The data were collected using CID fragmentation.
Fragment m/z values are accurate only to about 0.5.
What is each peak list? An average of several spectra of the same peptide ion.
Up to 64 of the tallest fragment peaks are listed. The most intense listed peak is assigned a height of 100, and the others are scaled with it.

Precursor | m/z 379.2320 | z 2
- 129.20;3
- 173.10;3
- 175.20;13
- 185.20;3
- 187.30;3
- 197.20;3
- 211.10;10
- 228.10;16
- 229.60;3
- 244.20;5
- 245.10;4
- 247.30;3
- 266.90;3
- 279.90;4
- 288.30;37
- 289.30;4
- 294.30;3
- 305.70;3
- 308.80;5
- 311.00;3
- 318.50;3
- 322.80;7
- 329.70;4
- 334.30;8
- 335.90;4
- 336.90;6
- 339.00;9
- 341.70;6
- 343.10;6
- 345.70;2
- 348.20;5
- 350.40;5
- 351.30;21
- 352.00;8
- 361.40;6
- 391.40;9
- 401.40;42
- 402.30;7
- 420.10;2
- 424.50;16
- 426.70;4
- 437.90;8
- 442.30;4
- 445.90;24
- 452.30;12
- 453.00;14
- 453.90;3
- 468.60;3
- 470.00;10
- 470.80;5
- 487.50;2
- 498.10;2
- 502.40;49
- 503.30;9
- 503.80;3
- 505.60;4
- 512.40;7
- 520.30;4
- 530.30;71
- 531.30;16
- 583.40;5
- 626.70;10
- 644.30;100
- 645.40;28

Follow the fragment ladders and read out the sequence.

The precursor ion (m/z 379.2320, charge 2+) has a neutral mass of 756.449 Da.

The y ions, taken from the C-terminus, build up from water plus a proton (19.018):
y1 175.20: +156.18 = R
y2 288.30: +113.10 = L/I
y3 401.40: +113.10 = L/I
y4 530.30: +128.90 = E
y? 644.30: +114.00 = tentatively N, or G + G
From the end of the y ladder to the whole peptide (MH+): 113.16 = L/I

With a proton (1.007) as the starting point, the b ladder from the N-terminus reads:
b? 228.10: +227.09 = a gap that fits A + R, or K/Q + V, or L/I + N (order open)
b? 470.00: +241.90 = a gap that fits E + L/I, or K/Q + N (order open)
b? 583.40: +113.40 = L/I
Gap between the last b ion and the whole peptide (MH+, less water): 156.05 = R

These singly charged ions give only part of the sequence: L[114.00]ELLR. L stands for leucine or isoleucine, which have the same mass.

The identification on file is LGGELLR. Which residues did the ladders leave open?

The gap of 114.00 is GG, calculated 114.043.
Peptide mass: 756.449 Da (calculated).

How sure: very likely
Marked peaks:
ion	m/z
y1	175.20
b3	228.10
y2	288.30
b4-H2O	339.00
y3	401.40
y3 iso1	402.30
b5-H2O	452.30
b5	470.00
y4	530.30
y4 iso1	531.30
b6	583.40
y6	644.30
y6 iso1	645.40